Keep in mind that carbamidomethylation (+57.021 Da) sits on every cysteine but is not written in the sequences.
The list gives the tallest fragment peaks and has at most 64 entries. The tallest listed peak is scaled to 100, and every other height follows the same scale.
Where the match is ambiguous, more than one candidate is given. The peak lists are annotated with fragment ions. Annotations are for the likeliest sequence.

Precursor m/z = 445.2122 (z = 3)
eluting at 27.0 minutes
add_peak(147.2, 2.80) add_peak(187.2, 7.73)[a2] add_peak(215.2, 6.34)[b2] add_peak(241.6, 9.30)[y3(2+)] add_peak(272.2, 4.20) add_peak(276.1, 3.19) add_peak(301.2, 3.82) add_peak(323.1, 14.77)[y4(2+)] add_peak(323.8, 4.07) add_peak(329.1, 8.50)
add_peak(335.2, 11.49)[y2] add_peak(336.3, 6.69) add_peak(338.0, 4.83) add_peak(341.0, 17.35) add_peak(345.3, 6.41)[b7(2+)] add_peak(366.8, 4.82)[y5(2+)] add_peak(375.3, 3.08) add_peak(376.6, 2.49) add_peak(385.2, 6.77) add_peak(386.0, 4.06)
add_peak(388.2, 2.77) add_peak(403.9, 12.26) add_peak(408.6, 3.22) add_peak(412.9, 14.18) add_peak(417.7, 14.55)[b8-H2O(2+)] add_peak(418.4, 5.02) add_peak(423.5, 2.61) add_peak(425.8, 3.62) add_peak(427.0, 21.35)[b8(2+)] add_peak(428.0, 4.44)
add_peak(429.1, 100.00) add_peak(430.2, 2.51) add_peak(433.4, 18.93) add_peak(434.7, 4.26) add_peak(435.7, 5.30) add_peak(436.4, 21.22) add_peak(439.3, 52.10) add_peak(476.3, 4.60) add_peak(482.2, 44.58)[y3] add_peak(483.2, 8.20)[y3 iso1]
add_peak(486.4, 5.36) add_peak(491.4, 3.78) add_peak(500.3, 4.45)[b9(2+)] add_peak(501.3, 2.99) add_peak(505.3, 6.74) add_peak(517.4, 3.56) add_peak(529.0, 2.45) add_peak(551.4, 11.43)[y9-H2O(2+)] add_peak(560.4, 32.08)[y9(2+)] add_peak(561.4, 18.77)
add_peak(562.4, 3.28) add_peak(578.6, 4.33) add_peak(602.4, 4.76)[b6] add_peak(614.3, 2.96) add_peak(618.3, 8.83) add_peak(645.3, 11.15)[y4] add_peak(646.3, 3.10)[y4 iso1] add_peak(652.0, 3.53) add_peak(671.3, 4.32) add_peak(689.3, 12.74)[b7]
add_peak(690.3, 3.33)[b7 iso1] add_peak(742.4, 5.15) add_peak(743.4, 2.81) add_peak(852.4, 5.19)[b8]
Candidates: {"TLKDSGSYFCR": "almost certain, 98%"}
Mods: only the fixed ones; Explained intensity: 37%; Bond coverage: 5 of 10; Neutral mass: 1332.615 Da; Order not shown by the fragments: T1-L2, K3-G6, C10-R11

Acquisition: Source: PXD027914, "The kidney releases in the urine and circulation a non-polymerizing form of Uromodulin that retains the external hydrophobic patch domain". The biological source of the sample is Homo sapiens. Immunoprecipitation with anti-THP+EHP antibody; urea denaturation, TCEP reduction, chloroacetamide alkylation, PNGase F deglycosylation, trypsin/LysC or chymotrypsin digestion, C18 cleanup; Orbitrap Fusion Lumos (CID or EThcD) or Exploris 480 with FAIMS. Conditions of this sample: method: Orbitrap Fusion Lumos, trypsin digest, CID. Peptides were produced with trypsin as the protease. Fragmented using CID. MS2 resolution: low (0.5 m/z tolerance).